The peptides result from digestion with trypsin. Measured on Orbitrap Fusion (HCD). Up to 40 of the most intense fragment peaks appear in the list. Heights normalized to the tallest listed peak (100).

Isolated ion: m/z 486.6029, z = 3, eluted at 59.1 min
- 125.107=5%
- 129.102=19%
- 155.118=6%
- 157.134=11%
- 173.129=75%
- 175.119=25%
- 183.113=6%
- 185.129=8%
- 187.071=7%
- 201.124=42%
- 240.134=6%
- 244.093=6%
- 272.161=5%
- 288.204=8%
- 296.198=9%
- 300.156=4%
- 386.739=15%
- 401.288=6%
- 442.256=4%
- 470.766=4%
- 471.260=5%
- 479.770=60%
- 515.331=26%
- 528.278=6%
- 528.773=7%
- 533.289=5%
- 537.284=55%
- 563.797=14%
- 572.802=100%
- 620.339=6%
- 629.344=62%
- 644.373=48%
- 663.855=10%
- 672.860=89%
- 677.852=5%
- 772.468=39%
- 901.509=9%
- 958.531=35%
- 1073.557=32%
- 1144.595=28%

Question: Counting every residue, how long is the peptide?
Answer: Residues: 13.

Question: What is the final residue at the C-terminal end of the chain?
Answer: Arginine, symbol R.

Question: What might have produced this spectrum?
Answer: LSLADGEKENLIR 99%

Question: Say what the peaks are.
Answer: 572.802 is y10(2+), 672.860 is y12(2+), 173.129 is a2, 629.344 is y11(2+), 479.770 is y8(2+), 537.284 is y9(2+), 644.373 is y5, 201.124 is b2, 772.468 is y6, 958.531 is y8, 1073.557 is y9, 1144.595 is y10, 515.331 is y4, 175.119 is y1, 386.739 is y6(2+), 563.797 is y10-18(2+), 157.134 is int LA-28, 663.855 is y12-18(2+), 296.198 is b3-18, 901.509 is y7, 185.129 is int LA, 288.204 is y2, 187.071 is int AD, 528.773 is y9-17(2+), 401.288 is y3, 183.113 is b2-18, 244.093 is int EN, 620.339 is y11-18(2+), 528.278 is y9-18(2+), 272.161 is int SLA, 471.260 is y8-17(2+), 300.156 is int LAD, 470.766 is y8-18(2+), 442.256 is y7-18(2+)

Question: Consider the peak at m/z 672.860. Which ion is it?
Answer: m/z 672.860: y12(2+), the last 12 residues (SLADGEKENLIR), charge 2+.

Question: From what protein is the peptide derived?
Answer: Uncharacterized protein At4g15545 (At4g15545, Q93W28), residues 97 to 109; number of other genes with the same peptide: 2.